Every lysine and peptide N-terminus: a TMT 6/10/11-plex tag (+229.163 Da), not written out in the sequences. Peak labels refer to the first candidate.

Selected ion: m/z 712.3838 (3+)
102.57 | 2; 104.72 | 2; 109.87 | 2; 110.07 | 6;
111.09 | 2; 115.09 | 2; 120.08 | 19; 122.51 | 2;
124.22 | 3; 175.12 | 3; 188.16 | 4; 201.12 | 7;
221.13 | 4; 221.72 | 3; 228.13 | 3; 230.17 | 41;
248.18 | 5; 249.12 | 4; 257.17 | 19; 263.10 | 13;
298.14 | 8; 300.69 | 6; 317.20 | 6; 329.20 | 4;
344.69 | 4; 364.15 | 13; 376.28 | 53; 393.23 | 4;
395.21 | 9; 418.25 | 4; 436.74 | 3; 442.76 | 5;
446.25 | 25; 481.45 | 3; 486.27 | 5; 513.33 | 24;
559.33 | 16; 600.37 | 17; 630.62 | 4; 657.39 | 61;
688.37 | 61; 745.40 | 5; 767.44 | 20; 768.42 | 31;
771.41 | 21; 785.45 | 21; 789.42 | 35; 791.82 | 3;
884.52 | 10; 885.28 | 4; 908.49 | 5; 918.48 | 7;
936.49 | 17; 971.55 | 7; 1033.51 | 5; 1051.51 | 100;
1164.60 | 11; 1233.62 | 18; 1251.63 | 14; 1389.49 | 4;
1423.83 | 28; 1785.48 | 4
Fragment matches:
110.07: Imm-H
120.08: Imm-F
201.12: int. LS
221.13: int. TF-CO
228.13: int. VQ
230.17: tag ion
249.12: int. TF
257.17: y2^2+
263.10: int. FD
300.69: y3^2+
317.20: b1
329.20: y4^2+
364.15: int. TFD
376.28: y1
393.23: y5^2+
418.25: a2
442.76: y6^2+
446.25: b2
486.27: y7^2+
513.33: y2
559.33: b3
600.37: y3
657.39: y4
688.37: b4
767.44: y5-H2O
768.42: y5-NH3
771.41: b5-H2O
785.45: y5
789.42: b5
884.52: y6
908.49: a6
918.48: b6-H2O
936.49: b6
971.55: y7
1033.51: b7-H2O
1051.51: b7
1164.60: b8
1233.62: b9-H2O
1251.63: b9
Proposed peptide: SELETFDLSVQGSHK
Match confidence: 99%
Alternative assignments: none close
Precursor mass error: -0.8 ppm; Backbone bonds with an ion: 14 of 14; Protein's organism: Canis lupus

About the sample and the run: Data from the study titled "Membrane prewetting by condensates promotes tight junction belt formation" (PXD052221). The sample analysed here came from Canis lupus familiaris. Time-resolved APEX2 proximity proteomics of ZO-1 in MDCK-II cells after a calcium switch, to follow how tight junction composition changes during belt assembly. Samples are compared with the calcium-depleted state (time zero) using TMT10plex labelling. Sample details: strain: MDCK-II. Proteolysis: trypsin. Acquired on Orbitrap Fusion Lumos.